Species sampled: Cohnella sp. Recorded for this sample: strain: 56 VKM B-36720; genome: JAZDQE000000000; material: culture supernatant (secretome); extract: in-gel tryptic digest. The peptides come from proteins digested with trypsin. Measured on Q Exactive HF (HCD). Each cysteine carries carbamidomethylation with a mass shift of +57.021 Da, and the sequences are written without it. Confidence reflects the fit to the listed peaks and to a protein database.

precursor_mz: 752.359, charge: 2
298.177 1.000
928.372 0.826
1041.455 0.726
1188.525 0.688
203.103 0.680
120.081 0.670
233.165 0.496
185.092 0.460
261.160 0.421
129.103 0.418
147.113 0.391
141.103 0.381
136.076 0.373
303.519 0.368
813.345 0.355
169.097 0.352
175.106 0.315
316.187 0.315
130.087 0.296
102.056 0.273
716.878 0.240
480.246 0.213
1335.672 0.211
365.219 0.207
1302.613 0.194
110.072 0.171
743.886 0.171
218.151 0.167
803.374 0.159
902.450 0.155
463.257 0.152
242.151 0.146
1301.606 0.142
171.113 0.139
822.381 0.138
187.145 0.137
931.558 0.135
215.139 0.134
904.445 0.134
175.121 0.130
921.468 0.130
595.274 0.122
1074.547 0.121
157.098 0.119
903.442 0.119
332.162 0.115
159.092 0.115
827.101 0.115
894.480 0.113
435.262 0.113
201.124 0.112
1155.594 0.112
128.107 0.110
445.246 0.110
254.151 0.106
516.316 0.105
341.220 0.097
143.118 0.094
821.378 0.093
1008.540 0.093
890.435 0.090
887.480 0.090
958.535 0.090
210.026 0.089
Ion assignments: 298.177: b3-H2O, 928.372: y8, 1041.455: y9, 1188.525: y10, 203.103: b2, 120.081: imm(F), 233.165: internal IF-CO, 185.092: b2-H2O, 261.160: internal IF, 129.103: y1-H2O, 147.113: y1, 813.345: y7, 175.106: a2, 316.187: b3, 130.087: y1-NH3, 480.246: y4, 365.219: y3, 1302.613: y11 13C, 218.151: y2, 463.257: b4, 1301.606: y11, 187.145: internal TI-CO, 215.139: internal TI, 595.274: y5, 435.262: a4, 201.124: y2-NH3, 445.246: b4-H2O
Peptide: TTIFLDSMDDFAK (0.99)
Modifications: none
Chemical formula: C67H102N14O23S
Matched intensity: 63%
Bonds covered: 10 of 12
Residues whose order the peaks leave open: S7-M8